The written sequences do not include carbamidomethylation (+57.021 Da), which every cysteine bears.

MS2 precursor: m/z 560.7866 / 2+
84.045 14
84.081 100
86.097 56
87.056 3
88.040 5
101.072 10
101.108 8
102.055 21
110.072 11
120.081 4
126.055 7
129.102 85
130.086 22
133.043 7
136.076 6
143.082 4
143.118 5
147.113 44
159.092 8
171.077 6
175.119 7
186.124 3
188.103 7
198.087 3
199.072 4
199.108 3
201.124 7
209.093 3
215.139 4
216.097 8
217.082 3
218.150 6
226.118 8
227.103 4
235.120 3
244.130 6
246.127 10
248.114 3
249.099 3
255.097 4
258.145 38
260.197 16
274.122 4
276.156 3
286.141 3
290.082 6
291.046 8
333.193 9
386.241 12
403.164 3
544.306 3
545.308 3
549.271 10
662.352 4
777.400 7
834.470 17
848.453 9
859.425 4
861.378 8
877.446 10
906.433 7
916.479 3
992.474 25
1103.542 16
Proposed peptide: KDSQICELK
Match probability: 99%
Lower-ranked matches: none found
Modifications: only the fixed ones; Share of listed intensity explained: 62%; Bonds covered: 6 of 8; Observed mass: 1119.559 Da; Residues the ladder does not order: S3-Q4, C6-E7
Peaks accounted for: E-H2O immonium = 84.05, K-NH3 immonium = 84.08, L/I immonium = 86.10, D immonium = 88.04, Q immonium = 101.07, a1 = 101.11, E immonium = 102.06, y1-H2O = 129.10, y1-NH3 = 130.09, C(cam) immonium = 133.04, y1 = 147.11, b2-H2O = 226.12, b2-NH3 = 227.10, b2 = 244.13, y2 = 260.20, internal ICE = 403.16, y4 = 549.27, y5 = 662.35, b7 = 861.38, y7 = 877.45, y8 = 992.47

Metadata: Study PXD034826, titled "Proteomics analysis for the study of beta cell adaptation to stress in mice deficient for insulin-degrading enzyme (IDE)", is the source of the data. The sample material stems from Mus musculus. Sample conditions: strain: NOD; material: pancreatic islets. The digest was prepared with trypsin. Measured on timsTOF. Fragments with a clear isotope pattern were recalculated as singly charged ions.